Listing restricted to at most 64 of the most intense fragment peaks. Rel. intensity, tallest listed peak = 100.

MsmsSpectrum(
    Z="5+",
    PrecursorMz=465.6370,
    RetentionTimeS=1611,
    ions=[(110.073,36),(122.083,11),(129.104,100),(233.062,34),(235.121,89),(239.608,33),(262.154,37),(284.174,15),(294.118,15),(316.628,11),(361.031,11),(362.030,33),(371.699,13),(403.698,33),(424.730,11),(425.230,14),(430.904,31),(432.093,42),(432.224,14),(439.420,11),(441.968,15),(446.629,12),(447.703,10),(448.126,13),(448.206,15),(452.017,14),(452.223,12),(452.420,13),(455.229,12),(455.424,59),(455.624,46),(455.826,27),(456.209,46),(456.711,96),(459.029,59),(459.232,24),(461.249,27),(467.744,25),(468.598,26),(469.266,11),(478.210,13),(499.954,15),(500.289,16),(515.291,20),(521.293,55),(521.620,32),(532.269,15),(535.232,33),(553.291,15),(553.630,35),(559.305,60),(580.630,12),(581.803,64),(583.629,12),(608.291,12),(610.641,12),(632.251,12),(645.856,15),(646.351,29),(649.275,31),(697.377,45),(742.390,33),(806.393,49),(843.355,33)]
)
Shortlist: {"PHENGNNGTIKVEKPTM[Oxidation]QASR": 0.99}
Formula: C95H158N32O34S
Calculated mass: 2323.1339 Da
Error: +6.3 ppm
Backbone bonds with an ion: 14 of 20
Observed mass: 2323.149 Da
Order not fixed by the main ion series: P1-H2, E3-N4, G8-T9, P15-T16, Q18-A19, S20-R21
Assigned peaks: y2 at 262.154, y4 at 461.249, y5 at 608.291, y7 at 806.393, y7 2+ at 403.698, y8 2+ at 467.744, y9 2+ at 532.269, y10 2+ at 581.803, y11 2+ at 645.856, y11 3+ at 430.904, y12 3+ at 468.598, y14 3+ at 521.293, y15 3+ at 559.305, b2 at 235.121, b4 at 478.210, b4 2+ at 239.608, b5 at 535.232, b6 at 649.275, y7-CH4SO at 742.390, y7-CH4SO 2+ at 371.699, y8-NH3 2+ at 459.232, b6-NH3 at 632.251, b6-NH3 2+ at 316.628, H immonium at 110.073

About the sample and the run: The sample was obtained from Homo sapiens. Fragmented by HCD.